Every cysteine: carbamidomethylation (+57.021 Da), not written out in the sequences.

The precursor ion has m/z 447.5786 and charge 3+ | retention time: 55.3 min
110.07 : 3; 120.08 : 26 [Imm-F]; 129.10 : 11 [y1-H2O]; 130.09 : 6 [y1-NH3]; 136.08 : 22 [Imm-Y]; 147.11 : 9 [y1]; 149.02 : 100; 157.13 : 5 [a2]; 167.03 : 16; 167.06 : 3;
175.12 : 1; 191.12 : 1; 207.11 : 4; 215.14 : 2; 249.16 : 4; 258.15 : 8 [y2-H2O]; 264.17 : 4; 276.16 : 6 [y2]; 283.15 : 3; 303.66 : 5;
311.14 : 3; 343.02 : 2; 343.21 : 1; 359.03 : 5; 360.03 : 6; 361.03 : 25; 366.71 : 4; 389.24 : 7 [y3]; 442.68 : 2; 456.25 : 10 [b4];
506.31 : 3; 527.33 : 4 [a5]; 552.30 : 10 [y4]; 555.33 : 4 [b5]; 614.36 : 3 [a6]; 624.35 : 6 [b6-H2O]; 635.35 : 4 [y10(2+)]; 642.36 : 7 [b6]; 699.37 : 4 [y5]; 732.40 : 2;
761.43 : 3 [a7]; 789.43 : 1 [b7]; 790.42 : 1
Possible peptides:
1. AIRDVSFYLEK	0.99
Precursor mass error: +0.3 ppm; Share of listed intensity explained: 44%; Bonds covered: 8 of 10; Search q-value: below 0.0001; Taxon: Streptococcus mutans; Order not fixed by the main ion series: I2-D4

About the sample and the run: The biological material was derived from Streptococcus mutans serotype C. Sample details: material: cytoplasmic membrane; medium: Terleckyj defined medium; genotype: wild type. Proteins were proteolysed with trypsin. MS/MS acquired on Q Exactive HF.